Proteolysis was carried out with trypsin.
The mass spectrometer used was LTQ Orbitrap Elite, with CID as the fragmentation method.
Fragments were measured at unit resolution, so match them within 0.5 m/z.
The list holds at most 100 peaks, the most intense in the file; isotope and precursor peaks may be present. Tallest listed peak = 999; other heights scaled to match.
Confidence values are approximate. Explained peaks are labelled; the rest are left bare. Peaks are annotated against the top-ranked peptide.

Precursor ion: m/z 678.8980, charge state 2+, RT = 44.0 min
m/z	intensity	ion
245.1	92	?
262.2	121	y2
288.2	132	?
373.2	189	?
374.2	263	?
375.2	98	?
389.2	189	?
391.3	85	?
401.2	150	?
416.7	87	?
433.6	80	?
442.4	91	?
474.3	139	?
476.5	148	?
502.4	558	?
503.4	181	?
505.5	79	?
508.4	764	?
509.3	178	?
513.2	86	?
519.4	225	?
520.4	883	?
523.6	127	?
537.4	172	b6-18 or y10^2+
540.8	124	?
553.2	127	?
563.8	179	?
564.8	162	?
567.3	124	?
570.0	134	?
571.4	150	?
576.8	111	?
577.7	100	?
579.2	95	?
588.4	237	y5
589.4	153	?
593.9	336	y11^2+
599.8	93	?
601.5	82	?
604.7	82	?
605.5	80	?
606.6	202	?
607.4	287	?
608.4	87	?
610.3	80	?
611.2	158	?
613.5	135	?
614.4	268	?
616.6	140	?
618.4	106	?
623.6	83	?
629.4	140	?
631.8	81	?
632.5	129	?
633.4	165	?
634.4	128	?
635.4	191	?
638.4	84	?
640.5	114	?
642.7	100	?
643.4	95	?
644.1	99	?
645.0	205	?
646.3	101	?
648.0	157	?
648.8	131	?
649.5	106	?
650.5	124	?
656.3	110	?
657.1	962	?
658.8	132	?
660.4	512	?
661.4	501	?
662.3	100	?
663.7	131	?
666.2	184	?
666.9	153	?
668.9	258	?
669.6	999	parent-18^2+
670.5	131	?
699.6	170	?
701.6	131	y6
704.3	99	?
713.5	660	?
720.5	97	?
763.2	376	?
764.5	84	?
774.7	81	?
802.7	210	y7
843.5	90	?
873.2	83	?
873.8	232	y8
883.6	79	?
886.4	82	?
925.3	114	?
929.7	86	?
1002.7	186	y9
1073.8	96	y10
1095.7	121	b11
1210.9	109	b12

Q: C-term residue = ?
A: Lysine, K.

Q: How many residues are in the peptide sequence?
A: Residue count: 13.

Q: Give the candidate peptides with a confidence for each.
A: VALAEATLGRIDK (99%)

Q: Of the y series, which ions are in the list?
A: y2, y5, y6, y7, y8, y9, y10 and y11.

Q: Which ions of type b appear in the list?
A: b11 and b12.

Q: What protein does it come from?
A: Phosphopantetheine adenylyltransferase (coaD, A0A1E7YXL6), residues 56 to 68.